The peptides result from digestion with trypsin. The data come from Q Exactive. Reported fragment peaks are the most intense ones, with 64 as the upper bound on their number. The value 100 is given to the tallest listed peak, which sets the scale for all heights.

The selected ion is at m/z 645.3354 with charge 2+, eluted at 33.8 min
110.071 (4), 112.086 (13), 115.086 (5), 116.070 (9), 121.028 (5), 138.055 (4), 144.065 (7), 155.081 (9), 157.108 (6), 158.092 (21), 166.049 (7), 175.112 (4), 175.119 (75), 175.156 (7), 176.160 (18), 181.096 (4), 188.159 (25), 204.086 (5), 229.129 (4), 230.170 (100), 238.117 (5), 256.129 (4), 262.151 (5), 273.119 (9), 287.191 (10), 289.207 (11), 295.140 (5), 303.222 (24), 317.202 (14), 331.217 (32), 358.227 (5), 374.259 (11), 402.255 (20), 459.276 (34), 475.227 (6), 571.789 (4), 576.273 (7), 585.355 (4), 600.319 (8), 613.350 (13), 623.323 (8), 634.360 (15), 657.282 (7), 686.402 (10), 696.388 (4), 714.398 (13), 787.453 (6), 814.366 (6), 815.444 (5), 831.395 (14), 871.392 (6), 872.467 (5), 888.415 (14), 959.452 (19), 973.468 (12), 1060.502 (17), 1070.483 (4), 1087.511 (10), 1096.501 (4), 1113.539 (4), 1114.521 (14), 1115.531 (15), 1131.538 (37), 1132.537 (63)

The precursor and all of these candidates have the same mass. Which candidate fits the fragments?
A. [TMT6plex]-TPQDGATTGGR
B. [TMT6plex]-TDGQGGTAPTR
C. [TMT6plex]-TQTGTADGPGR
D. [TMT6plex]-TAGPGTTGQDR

D. Compare the matched b and y ions: 4 for A, 4 for B, 6 for C and 13 for D.

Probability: 99%
Marked peaks:
m/z 112.086: imm(R-NH3)
m/z 155.081: int. GP
m/z 157.108: y1-H2O
m/z 158.092: y1-NH3
m/z 175.119: y1
m/z 230.170: tag ion
m/z 238.117: int. PGT-H2O
m/z 256.129: int. PGT
m/z 273.119: y2-NH3
m/z 303.222: a1
m/z 331.217: b1
m/z 374.259: a2
m/z 402.255: b2
m/z 459.276: b3
m/z 475.227: y4
m/z 576.273: y5
m/z 585.355: a5
m/z 613.350: b5
m/z 686.402: a6
m/z 696.388: b6-H2O
m/z 714.398: b6
m/z 787.453: a7
m/z 814.366: y8-NH3
m/z 815.444: b7
m/z 831.395: y8
m/z 871.392: y9-NH3
m/z 872.467: b8
m/z 888.415: y9
m/z 959.452: y10